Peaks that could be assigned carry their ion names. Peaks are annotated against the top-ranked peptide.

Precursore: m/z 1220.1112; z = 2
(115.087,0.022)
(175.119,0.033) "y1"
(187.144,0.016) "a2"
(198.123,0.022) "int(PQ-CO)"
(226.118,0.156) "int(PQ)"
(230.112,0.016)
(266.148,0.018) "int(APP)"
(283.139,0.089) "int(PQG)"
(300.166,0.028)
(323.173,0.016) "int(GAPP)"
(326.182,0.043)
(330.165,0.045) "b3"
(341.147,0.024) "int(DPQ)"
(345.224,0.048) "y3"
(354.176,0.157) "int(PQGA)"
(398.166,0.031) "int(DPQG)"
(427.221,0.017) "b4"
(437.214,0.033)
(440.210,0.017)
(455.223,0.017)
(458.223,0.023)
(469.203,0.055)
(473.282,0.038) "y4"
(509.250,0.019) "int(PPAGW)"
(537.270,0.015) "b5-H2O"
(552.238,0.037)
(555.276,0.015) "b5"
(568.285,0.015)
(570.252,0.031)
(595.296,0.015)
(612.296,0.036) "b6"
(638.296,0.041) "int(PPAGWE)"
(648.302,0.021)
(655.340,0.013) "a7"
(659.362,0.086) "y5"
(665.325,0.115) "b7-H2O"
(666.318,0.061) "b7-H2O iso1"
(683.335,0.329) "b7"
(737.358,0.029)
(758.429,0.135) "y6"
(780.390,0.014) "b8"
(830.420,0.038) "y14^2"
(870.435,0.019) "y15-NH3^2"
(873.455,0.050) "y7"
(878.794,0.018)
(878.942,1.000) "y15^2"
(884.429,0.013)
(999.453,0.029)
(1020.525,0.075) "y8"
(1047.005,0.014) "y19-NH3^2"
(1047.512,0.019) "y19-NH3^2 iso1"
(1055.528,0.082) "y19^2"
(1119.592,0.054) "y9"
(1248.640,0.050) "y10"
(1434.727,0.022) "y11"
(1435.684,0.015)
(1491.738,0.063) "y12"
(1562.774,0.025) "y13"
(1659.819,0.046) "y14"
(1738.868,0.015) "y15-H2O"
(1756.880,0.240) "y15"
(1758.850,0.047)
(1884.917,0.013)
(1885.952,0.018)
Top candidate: TLDPQGAPPAGWEVFDVWQGLR
Est. probability: 99%
Explained intensity: 86%
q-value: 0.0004

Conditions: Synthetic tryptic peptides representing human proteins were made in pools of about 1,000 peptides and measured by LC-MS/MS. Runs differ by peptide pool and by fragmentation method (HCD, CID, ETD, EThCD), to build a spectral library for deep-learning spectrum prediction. Conditions of this sample: run type: standard; material: synthetic tryptic peptide pool. Run on Orbitrap Fusion ETD, fragmented with HCD. These are synthetic peptides, not a digest.